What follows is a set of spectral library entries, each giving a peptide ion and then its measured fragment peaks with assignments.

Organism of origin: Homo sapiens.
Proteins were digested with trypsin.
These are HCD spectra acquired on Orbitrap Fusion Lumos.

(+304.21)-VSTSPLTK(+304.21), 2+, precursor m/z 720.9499
110.071 ... 23
142.194 ... 21
142.305 ... 22
142.751 ... 23
142.862 ... 30
142.866 ... 19
142.973 ... 23
178.405 ... 421
178.411 ... 417
178.416 ... 29
230.170 ... 297
232.177 ... 63
233.180 ... 120
304.229 ... 27
305.214 ... 248 intact tag
323.224 ... 38
376.288 ... 249 a1
388.288 ... 39
390.304 ... 20
404.283 ... 669 b1
418.299 ... 72
436.256 ... 19
451.320 ... 421 y1
456.760 ... 18
458.298 ... 19
491.315 ... 220 b2
531.384 ... 21
533.342 ... 20
548.336 ... 31
548.373 ... 51
552.335 ... 18
552.368 ... 319 y2
555.312 ... 20
564.368 ... 40 a3
574.352 ... 71 b3-H2O
592.363 ... 244 b3
601.369 ... 22
602.369 ... 49
605.383 ... 21
607.386 ... 48
635.368 ... 34
645.426 ... 212
651.399 ... 80 a4
661.384 ... 119 b4-H2O
665.452 ... 45 y3
667.394 ... 38
679.395 ... 565 b4
683.319 ... 68
698.938 ... 44
702.942 ... 28
711.944 ... 151 precursor-H2O(2+)
714.449 ... 23
744.494 ... 38 y4-H2O
762.505 ... 1000 y4
768.408 ... 27
774.470 ... 35
796.402 ... 47
808.454 ... 23
836.534 ... 18
849.536 ... 303 y5
861.537 ... 37 a6
876.481 ... 27
877.480 ... 35
881.495 ... 31
889.532 ... 230 b6
910.480 ... 37
946.546 ... 20
950.584 ... 172 y6
962.588 ... 27 a7
972.570 ... 33 b7-H2O
976.545 ... 20
982.563 ... 18
990.578 ... 186 b7
1007.610 ... 18
1008.588 ... 62
1019.605 ... 33 y7-H2O
1023.565 ... 56
1037.616 ... 690 y7
1063.472 ... 18
1132.650 ... 23
1136.682 ... 151
1193.715 ... 20
1208.716 ... 84
1211.726 ... 164
1242.743 ... 20
1244.733 ... 30
1249.753 ... 20
1250.733 ... 22
1255.746 ... 18
1261.745 ... 42
1262.740 ... 78
1265.739 ... 30
1266.752 ... 44
1267.756 ... 86
1278.760 ... 173
1279.755 ... 647
1280.752 ... 861
1283.763 ... 502
1284.767 ... 666
1285.772 ... 958
Certainty: almost certain, 99%

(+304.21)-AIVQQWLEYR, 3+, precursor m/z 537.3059
117.102 ... 13
120.081 ... 13
136.076 ... 26 Y immonium
146.093 ... 17
158.092 ... 48 y1-NH3
159.092 ... 299 W immonium
170.060 ... 17
175.119 ... 129 y1
178.400 ... 13
178.407 ... 410
178.413 ... 51
178.416 ... 16
187.086 ... 16
206.092 ... 20
213.087 ... 16
228.134 ... 54 int VQ
230.113 ... 17
230.170 ... 22
239.114 ... 38
240.098 ... 42
243.134 ... 27 int LE
255.149 ... 10
257.124 ... 27 int QQ
270.124 ... 22
272.175 ... 33 int WL-CO
287.150 ... 20
294.705 ... 20
297.135 ... 15
298.118 ... 15
300.155 ... 17
300.170 ... 18 int WL
305.214 ... 25 intact tag
321.156 ... 71 y2-NH3
338.182 ... 303 y2
341.145 ... 18
348.257 ... 43 a1
375.184 ... 14 y5-NH3(2+)
375.248 ... 15
376.252 ... 490 b1
386.747 ... 43
409.150 ... 16
426.177 ... 26
429.213 ... 10 int WLE
429.291 ... 11
432.188 ... 20
438.721 ... 21 y6-H2O(2+)
439.223 ... 25
442.788 ... 14
443.288 ... 57
447.289 ... 44
449.214 ... 26 y3-H2O
450.197 ... 15 y3-NH3
461.341 ... 90 a2
467.225 ... 172 y3
472.807 ... 12
477.799 ... 22
486.303 ... 39
486.804 ... 151
488.333 ... 19
489.336 ... 1000 b2
494.238 ... 21
502.752 ... 17 y7-H2O(2+)
510.290 ... 12
515.804 ... 10
517.366 ... 13
539.261 ... 18
546.356 ... 17
560.409 ... 42 a3
563.282 ... 12 y4-NH3
580.308 ... 321 y4
587.401 ... 11
588.404 ... 464 b3
592.343 ... 45
592.844 ... 184
601.358 ... 32
605.430 ... 27
642.876 ... 30
656.373 ... 30
656.873 ... 125
688.467 ... 18 a4
716.462 ... 142 b4
733.489 ... 21
746.436 ... 10
749.361 ... 13 y5-NH3
766.387 ... 349 y5
816.527 ... 13 a5
827.492 ... 23 b5-NH3
844.519 ... 89 b5
876.434 ... 32 y6-H2O
877.422 ... 88 y6-NH3
894.445 ... 176 y6
987.466 ... 18
988.452 ... 66
1005.477 ... 80 y7-NH3
1022.503 ... 62 y7
1152.600 ... 11
Certainty: almost certain, 99%

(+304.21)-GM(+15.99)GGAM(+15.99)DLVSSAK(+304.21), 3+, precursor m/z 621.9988
110.071 ... 38
136.076 ... 81
147.076 ... 20
178.408 ... 337
185.165 ... 21
187.108 ... 32 int VS
199.071 ... 43
201.123 ... 50 int DL-CO
213.087 ... 36
217.064 ... 41
219.080 ... 29 int AM(+15.99)
229.118 ... 20 int DL
230.170 ... 81
232.177 ... 26
233.180 ... 30
235.074 ... 20 int M(+15.99)D-CO
245.059 ... 21
255.139 ... 29
263.070 ... 357 int M(+15.99)D
270.108 ... 27
283.650 ... 90
305.214 ... 87 intact tag
312.161 ... 201
323.225 ... 74
334.107 ... 149 int AM(+15.99)D
347.680 ... 221
360.122 ... 23
362.236 ... 62 b1
376.153 ... 39 int M(+15.99)DL
388.288 ... 68
389.198 ... 29
391.128 ... 50 int GAM(+15.99)D
414.712 ... 40
421.197 ... 322
423.708 ... 19
432.714 ... 23
437.706 ... 21
446.711 ... 417
448.150 ... 101
450.317 ... 21
451.320 ... 657 y1
455.708 ... 40
469.705 ... 124
469.751 ... 43
478.711 ... 652
480.251 ... 21
482.602 ... 43
489.256 ... 32
502.296 ... 20 b3-CH4SO
503.253 ... 44
506.281 ... 25
509.272 ... 190 b2
522.357 ... 386 y2
529.311 ... 62
549.302 ... 20
559.317 ... 42 b4-CH4SO
562.353 ... 27
566.293 ... 93 b3
579.379 ... 58
591.378 ... 25 y3-H2O
609.390 ... 364 y3
609.867 ... 44
611.350 ... 46
630.353 ... 79 b5-CH4SO
641.867 ... 81
660.400 ... 56
662.416 ... 24
666.356 ... 58 a5
677.404 ... 26
677.904 ... 34
678.410 ... 85 y4-H2O
679.341 ... 23
691.399 ... 28
691.901 ... 50
693.350 ... 23
694.352 ... 809 b5
695.422 ... 20
696.421 ... 1000 y4
709.903 ... 24
723.399 ... 37
723.900 ... 39
728.427 ... 22
741.924 ... 29
742.425 ... 51
773.921 ... 23
774.423 ... 39
776.071 ... 19
777.395 ... 33
795.489 ... 259 y5
828.417 ... 59
841.386 ... 64 b6
848.464 ... 48
874.497 ... 22
880.464 ... 20
892.415 ... 252 b7-CH4SO
956.413 ... 572 b7
1005.499 ... 68 b8-CH4SO
1023.599 ... 19 y7
1069.497 ... 125 b8
1822.281 ... 22
Certainty: almost certain, 99%

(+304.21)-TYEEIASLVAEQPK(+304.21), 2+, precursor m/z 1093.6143
137.870 ... 11
138.055 ... 23
178.408 ... 1000
178.414 ... 20
178.417 ... 20
209.784 ... 10
226.337 ... 11
230.170 ... 21
305.215 ... 37 intact tag
339.204 ... 10
353.357 ... 11
378.267 ... 13 a1
392.121 ... 11
393.256 ... 12
406.262 ... 53 b1
433.167 ... 11
435.085 ... 11
451.319 ... 42 y1
470.750 ... 14
487.336 ... 10
541.329 ... 17 a2
547.373 ... 13
548.373 ... 422 y2
569.327 ... 23 b2
597.322 ... 13
624.183 ... 11
658.420 ... 37 y3-H2O
659.405 ... 59 y3-NH3
676.430 ... 25 y3
698.368 ... 67 b3
699.464 ... 11
787.463 ... 13 y4-H2O
799.416 ... 23 a4
805.473 ... 34 y4
827.410 ... 129 b4
832.536 ... 13
876.511 ... 112 y5
912.501 ... 25 a5
929.484 ... 29
940.494 ... 101 b5
975.579 ... 41 y6
1011.532 ... 135 b6
1043.114 ... 11
1080.554 ... 47 b7-H2O
1084.607 ... 43 precursor-H2O(2+)
1088.662 ... 22 y7
1098.564 ... 106 b7
1175.697 ... 32 y8
1183.650 ... 18 a8
1193.636 ... 119 b8-H2O
1211.650 ... 60 b8
1231.674 ... 11
1246.731 ... 40 y9
1292.705 ... 15 b9-H2O
1298.232 ... 14
1310.716 ... 105 b9
1324.142 ... 15
1381.753 ... 75 b10
1510.796 ... 55 b11
1527.825 ... 17
1638.852 ... 58 b12
1778.317 ... 11
1821.743 ... 44
1884.628 ... 17
1886.009 ... 32
Certainty: almost certain, 99%

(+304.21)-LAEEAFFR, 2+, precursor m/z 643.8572
110.071 ... 33
120.081 ... 229 F immonium
125.062 ... 26
125.173 ... 26
125.285 ... 15
125.619 ... 20
125.623 ... 13
125.731 ... 26
125.734 ... 13
125.842 ... 20
136.076 ... 20
157.109 ... 14 y1-H2O
158.093 ... 58 y1-NH3
175.119 ... 288 y1
178.405 ... 218
178.411 ... 227
190.097 ... 54
201.087 ... 12
230.170 ... 94
232.177 ... 23
233.180 ... 43
240.098 ... 15
242.150 ... 15
257.124 ... 14
262.156 ... 14
265.157 ... 15
267.149 ... 33
295.144 ... 15
305.161 ... 155 y2-NH3
305.215 ... 90 intact tag
322.188 ... 42 y2
323.224 ... 18
330.130 ... 31 int AEE
339.202 ... 18
348.155 ... 18 int EAF
374.214 ... 45
390.305 ... 59 a1
401.167 ... 26 int AEEA
402.726 ... 15
418.299 ... 151 b1
420.241 ... 14
434.257 ... 14
451.321 ... 45
452.230 ... 55 y3-NH3
469.256 ... 37 y3
489.336 ... 85 b2
523.267 ... 25 y4-NH3
529.307 ... 14
530.784 ... 18
540.293 ... 306 y4
548.235 ... 15
563.299 ... 15
590.384 ... 20 a3
612.288 ... 17
618.379 ... 133 b3
634.852 ... 38 precursor-H2O(2+)
664.330 ... 12
669.336 ... 227 y5
691.358 ... 116
703.432 ... 15
719.426 ... 32 a4
747.421 ... 248 b4
762.504 ... 16
790.464 ... 24 a5
798.378 ... 50 y6
804.443 ... 55
818.458 ... 336 b5
869.415 ... 219 y7
886.008 ... 26
888.016 ... 26
932.501 ... 60
937.532 ... 43 a6
965.526 ... 173 b6
982.498 ... 63
1036.509 ... 19
1039.522 ... 18
1054.532 ... 63
1057.542 ... 126
1060.561 ... 27
1084.599 ... 25
1107.550 ... 34
1108.544 ... 131
1111.555 ... 52
1112.563 ... 70
1114.563 ... 102
1124.572 ... 197
1125.569 ... 771
1125.647 ... 25
1126.569 ... 1000
1129.579 ... 563
1130.583 ... 691
1131.587 ... 977
1132.666 ... 18
1152.570 ... 20
1153.565 ... 48
1154.566 ... 59
1156.570 ... 43
1157.571 ... 55
1159.581 ... 61
1160.584 ... 69
Certainty: almost certain, 99%

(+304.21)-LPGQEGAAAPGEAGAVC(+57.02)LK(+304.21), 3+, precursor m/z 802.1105
122.177 ... 23
145.078 ... 22
155.081 ... 115 int PG
172.108 ... 54
178.400 ... 26
178.404 ... 178
178.410 ... 795
178.416 ... 35
187.071 ... 24 int EG
200.103 ... 24 int GAA
201.087 ... 22 int EA
213.123 ... 54
226.119 ... 31 int APG
230.170 ... 41
246.127 ... 37
256.129 ... 32
258.108 ... 66 int QE
283.140 ... 129 int PGQ
284.124 ... 350 int PGE
295.204 ... 95
305.215 ... 44 intact tag
310.176 ... 62
315.130 ... 31 int GQE
327.166 ... 29
329.146 ... 27 int EGAA
350.720 ... 179
355.161 ... 280 int APGE
362.721 ... 32 y3(2+)
384.188 ... 23
390.304 ... 64 a1
394.172 ... 40
395.156 ... 25
407.229 ... 136
412.183 ... 206 int PGQE
415.241 ... 329
417.296 ... 54
418.299 ... 974 b1
434.746 ... 71
435.239 ... 24
443.251 ... 46
443.752 ... 1000
450.318 ... 26
451.320 ... 571 y1
452.178 ... 49
455.225 ... 107
465.111 ... 23
465.209 ... 49
469.204 ... 107 int PGQEG
470.263 ... 23
479.270 ... 365
483.220 ... 210 int PGEAGA
514.788 ... 137
540.241 ... 57 int PGQEGA
550.307 ... 28
550.389 ... 49
554.257 ... 44
554.293 ... 66
563.401 ... 23
564.405 ... 322 y2
572.373 ... 121 b3
582.288 ... 116
585.340 ... 68
594.252 ... 29
611.278 ... 95
613.364 ... 61
644.356 ... 46 y10-H2O(2+)
653.362 ... 453 y10(2+)
653.414 ... 27
654.321 ... 25
682.315 ... 119
688.880 ... 61 y11(2+)
700.432 ... 220 b4
723.434 ... 25
724.435 ... 838 y3
742.319 ... 41
752.485 ... 27
796.440 ... 24 precursor-NH3(3+)
823.503 ... 383 y4
829.475 ... 138 b5
855.403 ... 37
886.496 ... 128 b6
894.540 ... 115 y5
896.482 ... 22
929.536 ... 39 a7
951.562 ... 378 y6
957.532 ... 227 b7
1000.573 ... 25 a8
1022.598 ... 175 y7
1027.568 ... 33
1028.569 ... 488 b8
1071.613 ... 52 a9
1098.606 ... 39
1099.607 ... 991 b9
1151.640 ... 36 y8
1197.693 ... 23
1208.663 ... 79 y9
1304.716 ... 26
1305.715 ... 736 y10
1376.752 ... 54 y11
1821.182 ... 25
Certainty: almost certain, 99%